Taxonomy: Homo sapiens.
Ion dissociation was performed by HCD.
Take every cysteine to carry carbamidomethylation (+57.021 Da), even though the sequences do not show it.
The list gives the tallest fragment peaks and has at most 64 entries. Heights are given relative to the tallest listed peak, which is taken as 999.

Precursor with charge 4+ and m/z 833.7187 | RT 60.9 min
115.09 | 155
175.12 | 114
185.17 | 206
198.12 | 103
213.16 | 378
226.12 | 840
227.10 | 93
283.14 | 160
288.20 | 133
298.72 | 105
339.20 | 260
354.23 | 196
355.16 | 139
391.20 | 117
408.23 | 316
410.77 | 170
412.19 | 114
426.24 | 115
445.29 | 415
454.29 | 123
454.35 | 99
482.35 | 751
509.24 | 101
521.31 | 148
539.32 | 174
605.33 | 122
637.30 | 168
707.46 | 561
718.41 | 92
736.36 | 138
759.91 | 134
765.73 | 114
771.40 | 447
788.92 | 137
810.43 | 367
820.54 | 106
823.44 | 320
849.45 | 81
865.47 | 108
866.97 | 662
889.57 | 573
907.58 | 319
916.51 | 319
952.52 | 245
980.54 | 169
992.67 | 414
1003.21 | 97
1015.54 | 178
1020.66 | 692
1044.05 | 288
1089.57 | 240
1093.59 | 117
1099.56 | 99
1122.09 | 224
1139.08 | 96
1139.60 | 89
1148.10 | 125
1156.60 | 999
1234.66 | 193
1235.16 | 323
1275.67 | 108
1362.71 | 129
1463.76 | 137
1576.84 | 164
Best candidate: RVLLPQLSLPQGPEQVLTSSVHSFLSTELR
Reliability: very high
Modifications: none | Monoisotopic mass: 3330.8300 Da | Cleavages seen: 17 of 29 | From protein: KN motif and ankyrin repeat domain-containing protein 4 (KANK4, Q5T7N3) | Residues: 471-500 | Protein's organism: Homo sapiens | Observed mass: 3330.846 Da
Fragment ions:
y1 175.12
int(VL-CO) 185.17
int(PQ-CO) 198.12
int(VL) 213.16
int(PQ) 226.12
int(PE) 227.10
int(PQG) 283.14
y2 288.20
int(LPQ) 339.20
b6(2+) 354.23
int(PEQ) 355.16
b7(2+) 410.77
int(QGPE) 412.19
int(PQLS) 426.24
b8-H2O(2+) 445.29
b8(2+) 454.29
a4 454.35
b4 482.35
int(PQGPE) 509.24
int(PQLSL) 539.32
y5 605.33
int(PQGPEQ) 637.30
b6 707.46
y6 718.41
y21(3+) 771.40
y14(2+) 788.92
b7 820.54
b8-H2O 889.57
b8 907.58
y8 952.52
a9 992.67
y18(2+) 1015.54
b9 1020.66
y19(2+) 1044.05
y9 1089.57
y20-NH3(2+) 1099.56
y21-NH3(2+) 1148.10
y21(2+) 1156.60
y11 1275.67
y12 1362.71
y13 1463.76
y14 1576.84